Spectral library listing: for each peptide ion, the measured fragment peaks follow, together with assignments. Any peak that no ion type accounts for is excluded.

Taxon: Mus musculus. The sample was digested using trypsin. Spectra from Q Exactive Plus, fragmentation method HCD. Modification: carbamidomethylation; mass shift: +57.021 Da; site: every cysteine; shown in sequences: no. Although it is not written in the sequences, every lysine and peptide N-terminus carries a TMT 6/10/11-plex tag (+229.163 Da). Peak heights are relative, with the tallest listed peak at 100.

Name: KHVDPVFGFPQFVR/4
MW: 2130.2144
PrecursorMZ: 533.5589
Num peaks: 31
101.0711 3 Q immonium
110.0712 7 H immonium
120.0806 78 F immonium
158.0920 3 y1-NH3
175.1183 13 y1
177.1016 3 FG-CO internal
198.1229 3 PQ-CO internal
205.0963 2 FG internal
226.1176 13 PQ internal
230.1693 15 cleaved tag
294.2165 3 b1++
313.5308 14 b4+++
315.1762 15 y5-NH3++
323.6858 15 y5++
362.7455 15 b2++
373.1856 6 FPQ internal
404.2276 2 y3-NH3
412.2797 7 b3++
421.2536 9 y3
460.7895 2 b4-H2O++
469.7930 100 b4++
518.3193 19 b5++
549.3124 10 y4
567.8533 15 b6++
629.3365 2 y5-NH3
641.3854 3 b7++
646.3644 31 y5
669.8970 9 b8++
850.4505 5 y7
938.5765 3 b4
997.5227 5 y8
How sure: near certain, 99%